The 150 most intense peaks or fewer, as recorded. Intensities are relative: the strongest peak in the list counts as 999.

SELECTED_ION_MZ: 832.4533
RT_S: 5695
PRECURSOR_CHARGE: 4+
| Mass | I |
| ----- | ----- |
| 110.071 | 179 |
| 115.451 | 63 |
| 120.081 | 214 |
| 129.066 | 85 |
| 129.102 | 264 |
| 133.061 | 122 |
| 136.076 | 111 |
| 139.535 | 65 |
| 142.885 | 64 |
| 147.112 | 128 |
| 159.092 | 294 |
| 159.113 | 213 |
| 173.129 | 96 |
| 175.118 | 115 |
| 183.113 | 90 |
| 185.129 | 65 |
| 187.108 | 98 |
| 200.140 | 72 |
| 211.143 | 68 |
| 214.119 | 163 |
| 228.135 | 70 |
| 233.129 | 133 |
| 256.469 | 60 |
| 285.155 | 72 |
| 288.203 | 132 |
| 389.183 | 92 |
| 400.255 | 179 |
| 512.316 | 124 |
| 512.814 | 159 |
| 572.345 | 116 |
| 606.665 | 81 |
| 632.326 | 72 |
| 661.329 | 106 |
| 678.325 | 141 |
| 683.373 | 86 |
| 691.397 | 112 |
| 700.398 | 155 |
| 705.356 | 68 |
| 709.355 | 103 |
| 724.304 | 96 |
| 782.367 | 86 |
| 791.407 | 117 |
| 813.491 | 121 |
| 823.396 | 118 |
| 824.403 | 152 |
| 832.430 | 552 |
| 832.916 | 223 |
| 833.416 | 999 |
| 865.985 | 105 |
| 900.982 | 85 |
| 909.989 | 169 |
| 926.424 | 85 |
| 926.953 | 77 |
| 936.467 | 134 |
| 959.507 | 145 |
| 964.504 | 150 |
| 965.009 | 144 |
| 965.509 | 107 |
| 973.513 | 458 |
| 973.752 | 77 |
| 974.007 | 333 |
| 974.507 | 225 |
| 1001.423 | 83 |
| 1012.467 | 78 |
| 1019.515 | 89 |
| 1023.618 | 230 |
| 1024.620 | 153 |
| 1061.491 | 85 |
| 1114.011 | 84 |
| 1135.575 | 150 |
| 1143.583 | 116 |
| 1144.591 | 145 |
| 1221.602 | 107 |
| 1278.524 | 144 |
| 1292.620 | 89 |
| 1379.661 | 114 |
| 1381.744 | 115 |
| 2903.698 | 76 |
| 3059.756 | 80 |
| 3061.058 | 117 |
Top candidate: unidentified
Observed mass: 3325.784 Da

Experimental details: The peptides come from proteins digested with trypsin. Peptides were fragmented with HCD.